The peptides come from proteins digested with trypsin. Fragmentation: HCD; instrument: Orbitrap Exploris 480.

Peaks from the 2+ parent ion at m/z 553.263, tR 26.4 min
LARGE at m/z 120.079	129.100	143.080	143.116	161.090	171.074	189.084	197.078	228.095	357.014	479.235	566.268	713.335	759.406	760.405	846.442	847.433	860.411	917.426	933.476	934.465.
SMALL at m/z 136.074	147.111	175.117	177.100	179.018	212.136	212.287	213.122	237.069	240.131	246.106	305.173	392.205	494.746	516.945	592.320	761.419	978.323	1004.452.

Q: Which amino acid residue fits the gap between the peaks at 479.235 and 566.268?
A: The gap amounts to 87.033; the matching residue is serine (S) at residue mass 87.032.

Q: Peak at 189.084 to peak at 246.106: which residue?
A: The spacing of 57.022 matches glycine (G), whose residue mass is 57.021.

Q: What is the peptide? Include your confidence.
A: TSGFFSSSGTK
Match probability: 99%
Close rivals: none close

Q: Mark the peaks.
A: y9 = 917.43; a2 = 161.09; y7 = 713.34; immonium F = 120.08; y6 = 566.27; b2 = 189.08; b3-H2O = 228.10; y1-H2O = 129.10; y5 = 479.24; b2-H2O = 171.07; y8 = 860.41; y1 = 147.11; b3 = 246.11; y10 = 1004.45; y4 = 392.21; y3 = 305.17

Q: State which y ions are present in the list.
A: y1, y3, y4, y5, y6, y7, y8, y9 and y10.

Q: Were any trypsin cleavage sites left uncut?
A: Zero.